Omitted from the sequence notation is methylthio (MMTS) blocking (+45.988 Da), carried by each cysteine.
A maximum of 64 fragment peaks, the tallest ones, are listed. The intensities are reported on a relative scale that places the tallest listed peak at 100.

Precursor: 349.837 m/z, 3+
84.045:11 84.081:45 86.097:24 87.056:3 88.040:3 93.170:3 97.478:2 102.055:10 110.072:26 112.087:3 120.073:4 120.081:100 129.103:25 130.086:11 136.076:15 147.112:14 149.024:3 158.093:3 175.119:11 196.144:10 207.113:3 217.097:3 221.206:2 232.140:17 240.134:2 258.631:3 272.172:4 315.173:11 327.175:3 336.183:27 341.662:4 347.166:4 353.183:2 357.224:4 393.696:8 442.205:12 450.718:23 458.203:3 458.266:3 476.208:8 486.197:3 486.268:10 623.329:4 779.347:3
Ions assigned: y1 +R = 175.12; y2 +P = 272.17; y5++ +ERN = 336.18; y6++ +D = 393.70; y7++ +N = 450.72; y1-NH3 = 158.09; y5-H2O++ = 327.18; y7-NH3++ = 442.21; imm E-H2O = 84.05; imm N = 87.06; imm D = 88.04; imm E = 102.06; imm R-NH3 = 112.09; imm F = 120.08
Proposed sequence: FNDERNPR
Assignment confidence: almost certain
PTMs: none
Bonds covered: 5 of 7
Protein match: Cullin-8 (RTT101, P47050)
Position in protein: 32-39
Precursor neutral mass: 1046.489 Da
Stretches of unproven order: E4-N6

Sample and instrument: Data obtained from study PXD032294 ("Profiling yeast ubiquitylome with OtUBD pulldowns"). The sample was prepared from Saccharomyces cerevisiae. For digestion, trypsin was used. What were the spectra measured on? Q Exactive.